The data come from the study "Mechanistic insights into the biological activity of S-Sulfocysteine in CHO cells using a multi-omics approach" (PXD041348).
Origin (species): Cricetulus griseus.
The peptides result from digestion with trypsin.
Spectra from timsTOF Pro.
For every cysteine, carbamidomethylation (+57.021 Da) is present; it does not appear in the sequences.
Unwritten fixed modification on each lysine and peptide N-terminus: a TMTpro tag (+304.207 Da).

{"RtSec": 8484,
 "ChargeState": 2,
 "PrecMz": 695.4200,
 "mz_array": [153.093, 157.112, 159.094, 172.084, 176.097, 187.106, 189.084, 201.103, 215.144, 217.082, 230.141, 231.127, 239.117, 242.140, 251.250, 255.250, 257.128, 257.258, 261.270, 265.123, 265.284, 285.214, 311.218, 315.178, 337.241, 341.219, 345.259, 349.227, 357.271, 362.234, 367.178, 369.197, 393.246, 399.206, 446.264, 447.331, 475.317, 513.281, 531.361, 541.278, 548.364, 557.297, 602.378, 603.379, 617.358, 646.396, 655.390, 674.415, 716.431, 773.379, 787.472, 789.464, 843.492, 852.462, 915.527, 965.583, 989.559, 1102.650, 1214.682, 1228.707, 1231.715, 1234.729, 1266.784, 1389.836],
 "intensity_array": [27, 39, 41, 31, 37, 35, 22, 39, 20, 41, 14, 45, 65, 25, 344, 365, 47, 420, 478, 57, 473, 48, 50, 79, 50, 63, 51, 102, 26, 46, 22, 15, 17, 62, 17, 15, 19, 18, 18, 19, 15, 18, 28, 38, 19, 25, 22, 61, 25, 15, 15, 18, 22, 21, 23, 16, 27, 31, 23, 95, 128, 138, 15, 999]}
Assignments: 1389.84 [p], 674.42 [b5], 362.23 [b1], 603.38 [b4], 1102.65 [b9], 989.56 [b8], 716.43 [y6], 915.53 [y9], 617.36 [y5], 475.32 [b2], 447.33 [a2], 787.47 [y7]
Top hit: GLAGAVSELLR
Conf.: very likely
Modifications: only the fixed ones
Formula: C55[13C]7H109N15[15N]2O18
Error: -4.1 ppm
Bond coverage: 7 of 10
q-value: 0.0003
Precursor neutral mass: 1388.825 Da
Order not shown by the fragments: A3-G4, S7-E8, L10-R11